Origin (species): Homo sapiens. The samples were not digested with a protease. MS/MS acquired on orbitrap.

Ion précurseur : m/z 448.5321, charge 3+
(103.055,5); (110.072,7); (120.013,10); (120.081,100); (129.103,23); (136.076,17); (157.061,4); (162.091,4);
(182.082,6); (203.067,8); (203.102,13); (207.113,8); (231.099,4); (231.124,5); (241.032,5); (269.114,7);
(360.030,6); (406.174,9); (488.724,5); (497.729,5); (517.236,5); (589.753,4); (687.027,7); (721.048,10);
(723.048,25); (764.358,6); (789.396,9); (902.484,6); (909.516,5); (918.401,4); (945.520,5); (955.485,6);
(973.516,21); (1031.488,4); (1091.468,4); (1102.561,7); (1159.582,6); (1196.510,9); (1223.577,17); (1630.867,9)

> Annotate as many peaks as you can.
  182.08 y1 +Y
  269.11 y2 +S
  406.17 y3 +H
  764.36 y6 +TEK
  497.73 y8++ +TE
  1196.51 y10 +SD
  488.72 y8-H2O++
  1091.47 y9-H2O
  589.75 y10-H2O++
  207.11 a2
  203.07 internal SD
  203.10 internal TE-CO
  231.10 internal TE
  110.07 Imm-H
  120.08 Imm-F
  136.08 Imm-Y

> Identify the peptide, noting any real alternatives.
#1 FSDTETEKHSY (prob. 0.99)